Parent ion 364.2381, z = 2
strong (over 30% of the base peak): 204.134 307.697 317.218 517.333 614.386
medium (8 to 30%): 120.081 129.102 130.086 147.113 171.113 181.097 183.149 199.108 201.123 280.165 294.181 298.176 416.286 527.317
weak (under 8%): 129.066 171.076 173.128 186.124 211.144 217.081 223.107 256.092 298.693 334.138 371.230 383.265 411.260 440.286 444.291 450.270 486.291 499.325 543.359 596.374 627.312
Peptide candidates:
* LPTVLGK [0.99]
Chemical formula: C34H62N8O9
Theoretical neutral mass: 726.4640 Da
Precursor mass error: -3.2 ppm
Matched intensity: 89%
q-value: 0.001
Source protein: 3'-phosphate/5'-hydroxy nucleic acid ligase (AXG93_93s1330, A0A176WT43)
Protein's organism: Marchantia polymorpha
Order not fixed by the main ion series: none
Assignments: 129.10 y1-18 | 130.09 y1-17 | 147.11 y1 | 171.11 int(LG) | 173.13 int(TV-28) | 181.10 int(PT-18) | 183.15 a2 | 186.12 y2-18 | 199.11 int(PT) | 201.12 int(TV) | 204.13 y2 | 211.14 b2 | 280.17 int(PTV-18) | 294.18 b3-18 | 298.18 int(PTV) | 298.69 y6-18^2 | 307.70 y6^2 | 317.22 y3 | 371.23 int(TVLG) | 383.27 a4 | 411.26 b4 | 416.29 y4 | 499.33 y5-18 | 517.33 y5 | 596.37 y6-18 | 614.39 y6

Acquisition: Species of origin: Marchantia polymorpha. Protein digestion was performed with trypsin. The peptide ions were fragmented by HCD; the mass spectrometer was Orbitrap Exploris 480.